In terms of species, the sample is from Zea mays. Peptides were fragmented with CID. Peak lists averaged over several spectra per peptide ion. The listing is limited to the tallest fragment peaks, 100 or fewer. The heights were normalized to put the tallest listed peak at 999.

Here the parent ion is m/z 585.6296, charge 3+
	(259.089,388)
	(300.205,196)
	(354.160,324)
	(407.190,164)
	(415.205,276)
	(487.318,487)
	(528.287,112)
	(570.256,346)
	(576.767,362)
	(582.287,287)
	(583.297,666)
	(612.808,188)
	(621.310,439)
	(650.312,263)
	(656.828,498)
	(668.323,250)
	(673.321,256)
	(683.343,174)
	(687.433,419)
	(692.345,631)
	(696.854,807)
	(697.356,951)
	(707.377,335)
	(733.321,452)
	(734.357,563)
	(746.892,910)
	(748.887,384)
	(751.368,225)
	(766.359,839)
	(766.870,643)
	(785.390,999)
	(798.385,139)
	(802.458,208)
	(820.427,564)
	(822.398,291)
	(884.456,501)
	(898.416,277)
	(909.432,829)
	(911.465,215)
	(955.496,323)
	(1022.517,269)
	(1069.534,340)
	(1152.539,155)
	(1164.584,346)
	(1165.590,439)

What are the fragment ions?
259.089: b2, 354.160: b3-H2O, 415.205: y3, 528.287: y4, 621.310: y11++, 656.828: y12++, 668.323: b7-H2O, 683.343: y13-H2O++, 692.345: y13++, 748.887: y14++, 785.390: y6, 884.456: y7, 955.496: y8, 1069.534: y9

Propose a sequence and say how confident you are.
1. EELAAATNAVQELMHK, 99%

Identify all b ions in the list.
b2.

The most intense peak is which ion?
The annotation at m/z 785.390 is y6, which stands for the last 6 residues (QELMHK), charge 1+.

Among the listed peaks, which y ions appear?
y3, y4, y6, y7, y8, y9, y11, y12, y13 and y14.